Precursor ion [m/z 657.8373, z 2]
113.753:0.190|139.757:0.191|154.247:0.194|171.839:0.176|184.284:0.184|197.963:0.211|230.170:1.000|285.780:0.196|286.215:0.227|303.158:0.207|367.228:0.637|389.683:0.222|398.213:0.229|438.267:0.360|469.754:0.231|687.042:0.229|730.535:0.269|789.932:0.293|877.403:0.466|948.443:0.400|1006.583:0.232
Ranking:
* (+229.16)-HAPPSEYER [fairly confident, 90%]
Modifications: a TMT 6/10/11-plex tag on the N-terminus
Chemical formula: C55[13C]4H88N15[15N]O18
Backbone bonds with an ion: 2 of 8
Species: Oryctolagus cuniculus
Measured neutral mass: 1313.660 Da
Order not shown by the fragments: P3-R9
Peak identities:
- y7, 877.403
- y8, 948.443
- b1, 367.228
- b2, 438.267
- intact tag, 230.170

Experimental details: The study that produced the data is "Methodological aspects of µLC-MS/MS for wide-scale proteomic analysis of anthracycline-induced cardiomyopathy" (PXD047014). Taxonomy: Oryctolagus cuniculus. Experimental condition: strain: New Zealand White; material: left ventricular myocardium; tmt channels: daunorubicin-treated and saline control, 3 animals each. The sample was digested using trypsin. The instrument in this experiment was Q Exactive; ions were fragmented by HCD.